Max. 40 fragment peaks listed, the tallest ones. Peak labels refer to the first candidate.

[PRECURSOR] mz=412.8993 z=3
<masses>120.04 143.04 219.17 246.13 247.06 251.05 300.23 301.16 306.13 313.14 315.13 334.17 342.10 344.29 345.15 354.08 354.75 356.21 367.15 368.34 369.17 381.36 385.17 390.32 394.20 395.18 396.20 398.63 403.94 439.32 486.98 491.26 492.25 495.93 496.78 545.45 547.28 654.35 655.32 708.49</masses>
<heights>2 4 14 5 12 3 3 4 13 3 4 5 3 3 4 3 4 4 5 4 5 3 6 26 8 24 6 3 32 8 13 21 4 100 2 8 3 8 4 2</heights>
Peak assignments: 246.13 = y2 | 547.28 = y5 | 439.32 = y8++ | 495.93 = y9++ | 545.45 = y10++ | 247.06 = b2 | 219.17 = a2
Putative peptide: FVLTTKDGEVK (high, 98%)
Modified residues: none
Theoretical neutral mass: 1235.6762 Da
Matched intensity: 39%
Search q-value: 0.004
Precursor neutral mass: 1235.676 Da
Residues whose order the peaks leave open: T4-K6, D7-E9, V10-K11

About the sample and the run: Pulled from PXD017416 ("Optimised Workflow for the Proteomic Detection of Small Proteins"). Experimental condition: organism: Bacillus subtilis; strain: 168 trp+; material: cells; extract: Arg-C digest; method: LTQ Orbitrap Elite, CID. Note that fragmentation was by CID. Fragments were measured at unit resolution, so match them within 0.5 m/z.